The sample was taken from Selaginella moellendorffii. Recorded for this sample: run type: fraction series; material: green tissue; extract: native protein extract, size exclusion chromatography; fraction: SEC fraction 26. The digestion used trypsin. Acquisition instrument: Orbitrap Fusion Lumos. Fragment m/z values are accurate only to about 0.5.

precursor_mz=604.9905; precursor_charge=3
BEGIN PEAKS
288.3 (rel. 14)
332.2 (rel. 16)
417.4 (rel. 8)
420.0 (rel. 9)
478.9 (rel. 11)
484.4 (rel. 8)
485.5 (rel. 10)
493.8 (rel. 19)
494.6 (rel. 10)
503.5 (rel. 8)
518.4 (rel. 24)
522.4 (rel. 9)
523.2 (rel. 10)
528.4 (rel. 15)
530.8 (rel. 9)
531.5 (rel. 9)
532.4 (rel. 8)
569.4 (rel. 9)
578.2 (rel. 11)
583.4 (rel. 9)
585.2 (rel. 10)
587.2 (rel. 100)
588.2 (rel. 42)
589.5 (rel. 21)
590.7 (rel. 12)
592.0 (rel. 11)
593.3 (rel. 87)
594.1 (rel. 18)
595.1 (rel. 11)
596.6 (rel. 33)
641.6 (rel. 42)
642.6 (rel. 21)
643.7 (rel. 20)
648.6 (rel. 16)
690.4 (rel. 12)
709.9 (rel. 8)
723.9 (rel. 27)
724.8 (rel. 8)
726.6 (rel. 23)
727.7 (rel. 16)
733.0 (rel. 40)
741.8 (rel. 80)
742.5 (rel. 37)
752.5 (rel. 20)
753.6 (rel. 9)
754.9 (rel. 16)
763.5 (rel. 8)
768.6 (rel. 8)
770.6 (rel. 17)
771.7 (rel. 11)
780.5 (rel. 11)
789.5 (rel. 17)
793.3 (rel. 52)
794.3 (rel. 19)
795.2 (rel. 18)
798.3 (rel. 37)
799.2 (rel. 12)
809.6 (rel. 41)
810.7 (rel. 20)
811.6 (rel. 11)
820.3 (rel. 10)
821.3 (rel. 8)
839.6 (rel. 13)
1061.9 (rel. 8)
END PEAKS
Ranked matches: {"AFLPVIESFGFSTELR": "99%"}
Molecular formula: C86H129N19O24
Precursor mass error: +2.1 ppm
Cleavages seen: 12 of 15
Order not shown by the fragments: A1-F2, P4-V5, F11-S12
Labelled peaks: y2 = 288.3 | y3 = 417.4 | y4 = 518.4 | y6 = 752.5 | y7 = 809.6 | y8(2+) = 478.9 | y10(2+) = 587.2 | y13(2+) = 741.8 | y14(2+) = 798.3 | b5 = 528.4 | b6 = 641.6 | b7 = 770.6 | b10(2+) = 531.5 | b12(2+) = 648.6 | b14(2+) = 763.5 | b15(2+) = 820.3 | b8-H2O = 839.6 | a7 = 742.5 | b6 M+1 = 642.6 | y6 M+1 = 753.6 | b7 M+1 = 771.7 | y7 M+1 = 810.7